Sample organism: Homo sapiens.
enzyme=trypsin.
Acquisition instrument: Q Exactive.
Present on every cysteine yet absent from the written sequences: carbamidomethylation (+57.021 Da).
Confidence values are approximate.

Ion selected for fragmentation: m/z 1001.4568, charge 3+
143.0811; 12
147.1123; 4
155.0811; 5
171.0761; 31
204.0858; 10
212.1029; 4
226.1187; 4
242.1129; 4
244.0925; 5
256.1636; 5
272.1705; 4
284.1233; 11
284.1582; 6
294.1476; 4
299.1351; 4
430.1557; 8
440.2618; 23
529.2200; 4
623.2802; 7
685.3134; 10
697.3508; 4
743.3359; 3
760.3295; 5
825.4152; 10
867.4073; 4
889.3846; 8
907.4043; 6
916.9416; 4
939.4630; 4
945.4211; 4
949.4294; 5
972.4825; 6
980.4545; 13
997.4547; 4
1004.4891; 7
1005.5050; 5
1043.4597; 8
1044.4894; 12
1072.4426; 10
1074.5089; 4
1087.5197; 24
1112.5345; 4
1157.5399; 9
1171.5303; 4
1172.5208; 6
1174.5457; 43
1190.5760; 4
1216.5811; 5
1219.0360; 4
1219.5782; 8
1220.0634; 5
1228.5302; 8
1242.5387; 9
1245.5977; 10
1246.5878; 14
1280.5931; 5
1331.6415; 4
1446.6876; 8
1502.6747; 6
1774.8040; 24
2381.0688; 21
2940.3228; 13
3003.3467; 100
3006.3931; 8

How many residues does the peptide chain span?
Residue count: 28.

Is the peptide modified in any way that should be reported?
Yes, list deamidation on N20.

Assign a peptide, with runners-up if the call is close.
DQGEVGVEEEPFALGAEASN[Deamidated]FQQEPAPR (confidence 0.99)

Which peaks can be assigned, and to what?
244.09 b2; 256.16 internal VGV; 272.17 y2; 430.16 b4; 440.26 y4; 529.22 b5; 685.31 b7; 697.35 y6; 743.34 y14-NH3^2+; 825.42 y7; 972.48 y8; 1072.44 b10; 1087.52 y9; 1157.54 y10-NH3; 1174.55 y10; 1245.60 y11; 1502.67 y14

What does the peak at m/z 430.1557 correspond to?
The peak at m/z 430.1557 comes from b4, that is, the first 4 residues (DQGE), charge 1+.

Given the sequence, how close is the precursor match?
Expected m/z 1001.4599; deviation -3.1 ppm.

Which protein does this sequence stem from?
Synaptopodin (SYNPO, Q8N3V7), residues 654 to 681.

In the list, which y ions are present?
y2, y4, y6, y7, y8, y9, y10, y11 and y14.